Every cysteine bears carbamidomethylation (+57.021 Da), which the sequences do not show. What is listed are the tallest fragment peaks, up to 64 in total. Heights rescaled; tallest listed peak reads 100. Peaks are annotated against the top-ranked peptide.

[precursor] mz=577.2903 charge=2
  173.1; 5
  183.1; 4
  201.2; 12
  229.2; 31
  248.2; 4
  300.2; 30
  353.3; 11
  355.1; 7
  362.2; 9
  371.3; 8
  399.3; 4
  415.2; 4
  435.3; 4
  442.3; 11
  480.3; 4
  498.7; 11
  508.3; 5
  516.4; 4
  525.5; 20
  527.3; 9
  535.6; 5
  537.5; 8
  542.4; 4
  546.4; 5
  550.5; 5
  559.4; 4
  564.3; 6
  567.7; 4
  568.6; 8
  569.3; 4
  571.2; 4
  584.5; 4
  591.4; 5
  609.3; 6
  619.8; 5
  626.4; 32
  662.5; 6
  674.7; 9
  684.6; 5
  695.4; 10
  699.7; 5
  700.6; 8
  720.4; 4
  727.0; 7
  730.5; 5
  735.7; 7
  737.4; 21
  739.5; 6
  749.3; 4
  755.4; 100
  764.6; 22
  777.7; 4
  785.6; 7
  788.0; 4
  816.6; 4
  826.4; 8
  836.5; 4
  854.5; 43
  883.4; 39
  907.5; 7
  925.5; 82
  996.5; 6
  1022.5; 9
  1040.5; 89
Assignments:
a(2) 201.2
b(2) 229.2
y(2) 248.2
b(3) 300.2
y(3) 362.2
a(4) 371.3
b(4) 399.3
y(4)-NH3 508.3
y(4) 525.5
y(5)-NH3 609.3
y(5) 626.4
y(6)-H2O 737.4
y(6) 755.4
y(7)-H2O 836.5
y(7) 854.5
y(8)-H2O 907.5
y(8) 925.5
y(9)-H2O 1022.5
y(9) 1040.5
Hits:
- IDAVETYNTK (very strong)
Molecular formula: C50H80N12O19; Calculated monoisotopic mass: 1152.5663 Da; Mass error: -0.2 ppm; Intensity explained: 62%; Precursor neutral mass: 1152.566 Da

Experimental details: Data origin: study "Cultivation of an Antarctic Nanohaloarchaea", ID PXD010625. Recorded for this sample: run type: fraction series; organism: Candidatus Nanohaloarchaeum antarcticus with Halorubrum lacusprofundi (enrichment co-culture); material: cells (whole cell protein extract); extract: SDS-PAGE gel slice, in-gel trypsin digest; fraction: gel slice below 52 kDa. Proteins were digested with trypsin. These spectra were measured on Orbitrap Fusion Lumos. Fragments were measured at unit resolution, so match them within 0.5 m/z.